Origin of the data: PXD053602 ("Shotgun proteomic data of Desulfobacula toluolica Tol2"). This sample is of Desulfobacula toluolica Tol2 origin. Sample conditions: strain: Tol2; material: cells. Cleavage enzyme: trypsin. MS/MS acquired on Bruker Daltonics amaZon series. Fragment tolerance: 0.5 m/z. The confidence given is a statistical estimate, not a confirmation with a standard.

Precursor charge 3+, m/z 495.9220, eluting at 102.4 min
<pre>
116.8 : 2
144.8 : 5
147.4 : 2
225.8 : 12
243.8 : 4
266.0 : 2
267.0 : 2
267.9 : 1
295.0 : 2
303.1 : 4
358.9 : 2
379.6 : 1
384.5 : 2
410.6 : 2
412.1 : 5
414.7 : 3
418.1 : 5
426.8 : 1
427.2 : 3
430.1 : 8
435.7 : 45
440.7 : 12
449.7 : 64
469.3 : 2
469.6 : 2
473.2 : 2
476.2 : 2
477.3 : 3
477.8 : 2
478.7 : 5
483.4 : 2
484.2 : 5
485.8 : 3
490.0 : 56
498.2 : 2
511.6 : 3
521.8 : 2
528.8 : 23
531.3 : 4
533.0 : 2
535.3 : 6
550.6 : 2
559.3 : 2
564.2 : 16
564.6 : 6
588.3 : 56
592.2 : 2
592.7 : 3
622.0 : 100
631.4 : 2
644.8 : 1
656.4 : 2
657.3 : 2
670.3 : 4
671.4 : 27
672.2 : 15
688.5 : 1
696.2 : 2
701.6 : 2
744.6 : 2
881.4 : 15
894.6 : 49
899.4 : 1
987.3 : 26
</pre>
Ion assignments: 303.1 = y3, 418.1 = y4, 531.3 = y5, 588.3 = y6, 528.8 = y10++, 564.2 = y11++, 622.0 = y12++, 671.4 = y13++, 430.1 = b5, 449.7 = b9++, 592.7 = b12++, 670.3 = b14++, 412.1 = b5-H2O, 440.7 = b9-H2O++, 469.3 = b10-H2O++, 473.2 = a6, 490.0 = prec-H2O+++
Candidate: GSVDAAHFLGLDGVK (confident)
Mods: none
Calculated monoisotopic mass: 1484.7623 Da
Matched intensity: 60%
Bonds covered: 9 of 14
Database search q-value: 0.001
Measured neutral mass: 1484.744 Da
Order not fixed by the main ion series: G1-S2, A6-L9, G13-V14